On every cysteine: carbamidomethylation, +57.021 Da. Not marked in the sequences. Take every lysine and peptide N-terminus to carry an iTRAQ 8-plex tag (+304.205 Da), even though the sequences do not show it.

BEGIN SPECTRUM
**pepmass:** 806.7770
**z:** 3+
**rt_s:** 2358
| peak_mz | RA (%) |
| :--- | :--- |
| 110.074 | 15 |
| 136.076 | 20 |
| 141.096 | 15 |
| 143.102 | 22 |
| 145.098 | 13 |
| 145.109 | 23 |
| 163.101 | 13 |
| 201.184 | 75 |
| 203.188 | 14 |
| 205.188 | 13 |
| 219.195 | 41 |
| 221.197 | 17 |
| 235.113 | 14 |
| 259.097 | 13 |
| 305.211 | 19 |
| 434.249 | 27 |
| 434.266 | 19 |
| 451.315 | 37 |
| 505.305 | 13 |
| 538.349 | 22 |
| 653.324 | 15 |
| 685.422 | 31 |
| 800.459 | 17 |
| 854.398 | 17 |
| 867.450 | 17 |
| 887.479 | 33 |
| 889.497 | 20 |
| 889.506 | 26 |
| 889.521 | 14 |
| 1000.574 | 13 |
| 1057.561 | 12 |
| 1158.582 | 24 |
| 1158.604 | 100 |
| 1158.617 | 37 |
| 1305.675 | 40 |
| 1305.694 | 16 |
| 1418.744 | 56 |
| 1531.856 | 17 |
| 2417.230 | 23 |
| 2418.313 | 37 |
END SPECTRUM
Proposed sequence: EALRDPGDFLLSDFSK
Confidence: 0.99
Next best: n/a
Mods: only the fixed ones; Calculated mass: 2417.3052 Da; Precursor mass error: +1.6 ppm; Bond coverage: 10 of 15; From protein: E1 ubiquitin-activating enzyme (Ahy_A07g032472, A0A445C6Y4); Position in protein: 440-455; Organism: Arachis hypogaea; Order not shown by the fragments: A2-D5, P6-D8
Matched peaks: 305.211 intact tag; 434.249 b1; 451.315 y1; 538.349 y2; 685.422 y3; 800.459 y4; 867.450 b13++; 887.479 y5; 889.506 b5; 1000.574 y6; 1158.604 b8; 1305.675 b9; 1418.744 b10; 1531.856 b11; 2418.313 precursor

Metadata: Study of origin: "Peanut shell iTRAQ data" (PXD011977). The biological material was derived from Arachis hypogaea. Proteomic identification and quantitation of peanut shells under different treatment conditions. Samples were iTRAQ-labelled, pooled into two multiplexed sets, and each set was separated into high-pH reversed-phase fractions analysed by LC-MS/MS. Conditions of this sample: run type: fraction series; material: shell; extract: high-pH reversed-phase peptide fraction; itraq channels: mixed treatment conditions. Enzyme: trypsin. What were the spectra measured on? TripleTOF 5600.